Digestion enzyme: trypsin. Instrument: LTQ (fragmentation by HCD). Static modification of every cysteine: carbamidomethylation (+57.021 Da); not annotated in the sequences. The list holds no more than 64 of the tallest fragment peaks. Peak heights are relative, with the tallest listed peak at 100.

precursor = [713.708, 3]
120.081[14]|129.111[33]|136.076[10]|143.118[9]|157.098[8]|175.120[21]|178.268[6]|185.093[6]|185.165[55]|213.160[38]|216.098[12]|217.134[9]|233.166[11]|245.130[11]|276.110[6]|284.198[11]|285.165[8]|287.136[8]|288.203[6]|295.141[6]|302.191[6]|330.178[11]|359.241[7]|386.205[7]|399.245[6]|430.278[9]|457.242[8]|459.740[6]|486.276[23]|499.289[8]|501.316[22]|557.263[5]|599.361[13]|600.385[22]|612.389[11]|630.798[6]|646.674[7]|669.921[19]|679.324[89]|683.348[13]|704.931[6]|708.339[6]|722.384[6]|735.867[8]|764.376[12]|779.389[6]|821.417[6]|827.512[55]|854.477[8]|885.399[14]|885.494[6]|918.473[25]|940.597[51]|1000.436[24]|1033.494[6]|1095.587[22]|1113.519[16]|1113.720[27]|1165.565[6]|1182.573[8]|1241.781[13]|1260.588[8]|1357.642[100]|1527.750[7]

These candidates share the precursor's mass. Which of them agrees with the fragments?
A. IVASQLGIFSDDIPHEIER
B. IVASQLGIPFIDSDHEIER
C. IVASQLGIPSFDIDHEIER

Best fit: B
Matched b and y ions: 11 for A, 15 for B and 13 for C.

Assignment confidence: 0.99
Identified fragments: imm(F) 120.081, y1 175.120, a2 185.165, b2 213.160, internal-SQ 216.098, internal-PF-CO 217.134, internal-PF 245.130, b3 284.198, y2-NH3 287.136, internal-VASQ 386.205, b5 499.289, y9^2 557.263, y10^2 630.798, y11^2 679.324, y5 683.348, y12^2 735.867, y13^2 764.376, y8 1000.436, y9 1113.519, y10 1260.588, y11 1357.642, y13 1527.750